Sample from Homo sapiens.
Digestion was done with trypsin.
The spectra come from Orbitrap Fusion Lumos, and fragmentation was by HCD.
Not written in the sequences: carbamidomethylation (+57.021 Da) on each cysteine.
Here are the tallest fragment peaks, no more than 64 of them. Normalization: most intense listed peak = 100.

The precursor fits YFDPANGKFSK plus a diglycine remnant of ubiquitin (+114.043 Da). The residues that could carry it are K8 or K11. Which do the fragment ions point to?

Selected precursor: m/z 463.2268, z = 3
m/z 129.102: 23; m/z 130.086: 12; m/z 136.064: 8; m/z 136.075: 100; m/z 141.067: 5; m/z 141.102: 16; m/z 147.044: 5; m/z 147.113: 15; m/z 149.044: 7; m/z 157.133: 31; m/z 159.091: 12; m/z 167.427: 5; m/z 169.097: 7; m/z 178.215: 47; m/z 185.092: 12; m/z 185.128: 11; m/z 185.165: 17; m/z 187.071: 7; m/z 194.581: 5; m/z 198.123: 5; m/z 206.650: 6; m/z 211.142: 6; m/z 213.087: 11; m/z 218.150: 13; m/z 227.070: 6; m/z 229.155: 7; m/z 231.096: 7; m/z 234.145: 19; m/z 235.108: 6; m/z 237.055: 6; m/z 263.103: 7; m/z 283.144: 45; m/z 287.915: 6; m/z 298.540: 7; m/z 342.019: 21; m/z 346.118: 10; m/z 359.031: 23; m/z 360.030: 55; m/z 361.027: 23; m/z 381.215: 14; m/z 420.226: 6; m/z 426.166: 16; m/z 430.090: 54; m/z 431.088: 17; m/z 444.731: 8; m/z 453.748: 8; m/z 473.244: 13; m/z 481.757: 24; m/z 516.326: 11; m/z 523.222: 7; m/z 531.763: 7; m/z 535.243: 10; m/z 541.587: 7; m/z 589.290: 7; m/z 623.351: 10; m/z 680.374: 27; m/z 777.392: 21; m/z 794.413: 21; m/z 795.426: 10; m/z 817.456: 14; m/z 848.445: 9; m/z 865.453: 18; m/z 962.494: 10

Agreement with y1 at 147.113, y2 at 234.145 and y3 at 381.215 is found for K8 but not for K11. Answer: K8 (YFDPANGK[GG]FSK).

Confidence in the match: 0.99
Explained peaks: 129.102 = y1-H2O, 130.086 = y1-NH3, 136.075 = imm. Y, 147.113 = y1, 234.145 = y2, 283.144 = a2, 381.215 = y3, 426.166 = b3, 473.244 = y8-NH3++, 481.757 = y8++, 523.222 = b4, 623.351 = y4, 680.374 = y5, 777.392 = y6-NH3, 794.413 = y6, 865.453 = y7